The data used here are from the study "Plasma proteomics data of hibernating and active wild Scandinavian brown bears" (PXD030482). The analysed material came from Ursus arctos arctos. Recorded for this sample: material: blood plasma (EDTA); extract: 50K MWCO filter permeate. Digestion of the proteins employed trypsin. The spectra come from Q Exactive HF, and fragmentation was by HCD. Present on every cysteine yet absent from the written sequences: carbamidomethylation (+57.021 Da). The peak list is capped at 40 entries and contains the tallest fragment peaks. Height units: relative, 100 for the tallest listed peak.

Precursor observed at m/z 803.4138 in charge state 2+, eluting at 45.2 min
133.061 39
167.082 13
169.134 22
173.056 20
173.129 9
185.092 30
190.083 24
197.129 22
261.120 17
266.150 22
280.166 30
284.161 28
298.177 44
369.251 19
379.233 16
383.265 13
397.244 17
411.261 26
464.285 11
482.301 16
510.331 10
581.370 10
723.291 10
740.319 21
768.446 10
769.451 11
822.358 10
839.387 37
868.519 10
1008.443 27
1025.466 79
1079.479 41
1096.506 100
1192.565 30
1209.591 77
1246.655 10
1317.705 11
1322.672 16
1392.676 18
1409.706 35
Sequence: VPSILAWVQETVAGN and a sodium ion in place of a proton (+21.982 Da), position not fixed by the fragments
Est. probability: 90%
Also possible: none in contention
Ion assignments: y1 (133.061), y2 (190.083), y3 (261.120), y7 (740.319), y8 (839.387), y9 (1025.466), y10 (1096.506), y11 (1209.591), y12 (1322.672), y13 (1409.706), b2 (197.129), b3 (284.161), b4 (397.244), b5 (510.331), b6 (581.370), b11 (1246.655), y2-NH3 (173.056), y7-NH3 (723.291), y8-NH3 (822.358), y9-NH3 (1008.443), y10-NH3 (1079.479), y11-NH3 (1192.565), y13-NH3 (1392.676), b3-H2O (266.150), b4-H2O (379.233), a2 (169.134), a4 (369.251), internal PS-H2O (167.082), internal PS (185.092), internal PSI-H2O (280.166), internal PSI (298.177), internal PSIL (411.261), internal PSILA (482.301)